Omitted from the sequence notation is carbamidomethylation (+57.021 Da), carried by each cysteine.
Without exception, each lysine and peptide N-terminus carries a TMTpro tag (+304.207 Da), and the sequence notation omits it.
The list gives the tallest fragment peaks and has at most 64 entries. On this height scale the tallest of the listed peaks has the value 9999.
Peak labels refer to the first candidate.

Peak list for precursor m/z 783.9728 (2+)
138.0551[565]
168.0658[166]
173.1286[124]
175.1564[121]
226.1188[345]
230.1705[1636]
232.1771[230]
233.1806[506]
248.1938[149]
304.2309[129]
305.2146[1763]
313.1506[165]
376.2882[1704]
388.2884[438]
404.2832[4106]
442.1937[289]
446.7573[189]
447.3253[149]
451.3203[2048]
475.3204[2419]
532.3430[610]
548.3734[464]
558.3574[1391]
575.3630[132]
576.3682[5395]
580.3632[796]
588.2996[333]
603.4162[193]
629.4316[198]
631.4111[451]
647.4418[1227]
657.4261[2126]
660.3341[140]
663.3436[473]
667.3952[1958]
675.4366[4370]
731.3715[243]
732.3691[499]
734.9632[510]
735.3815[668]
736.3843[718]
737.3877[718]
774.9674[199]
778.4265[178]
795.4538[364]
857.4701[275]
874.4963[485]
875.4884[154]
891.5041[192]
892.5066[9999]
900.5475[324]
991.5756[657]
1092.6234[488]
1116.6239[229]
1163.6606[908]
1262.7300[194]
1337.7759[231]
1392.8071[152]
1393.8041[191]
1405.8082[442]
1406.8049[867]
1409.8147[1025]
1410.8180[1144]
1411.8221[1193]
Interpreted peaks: 451.3203: y1, 580.3632: y2, 667.3952: y3, 795.4538: y4, 892.5066: y5, 446.7573: y5²⁺, 991.5756: y6, 1092.6234: y7, 1163.6606: y8, 404.2832: b1, 475.3204: b2, 576.3682: b3, 675.4366: b4, 900.5475: b6, 1116.6239: b8, 778.4265: y4-NH3, 874.4963: y5-H2O, 875.4884: y5-NH3, 558.3574: b3-H2O, 657.4261: b4-H2O, 376.2882: a1, 447.3253: a2, 548.3734: a3, 647.4418: a4, 774.9674: precursor-H2O²⁺, 226.1188: PQ internal, 313.1506: PQS internal, 442.1937: PQSE internal, 305.2146: whole tag
Peptide call: VATVPQSEK (0.99)
Mods: only the fixed ones
Calculated mass: 1565.9274 Da
Intensity explained: 74%
Cleavages seen: 8 of 8
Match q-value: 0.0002
Protein: Death-inducer obliterator 1 (DIDO1, Q9BTC0)
Protein positions: 1231-1239
Protein's organism: Homo sapiens
Stretches of unproven order: none

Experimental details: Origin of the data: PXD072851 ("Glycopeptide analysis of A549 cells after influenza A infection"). Host proteins cross-linked to influenza A haemagglutinin were knocked down by siRNA in A549 cells, and the effect on the host proteome and on haemagglutinin glycosylation after infection was measured. Full proteome and glycopeptide-enriched samples were TMT-labelled, pooled and pre-fractionated before LC-MS/MS; these runs are full-proteome fractions of one TMT set. Proteins were cut into peptides with trypsin. Fragmented using HCD.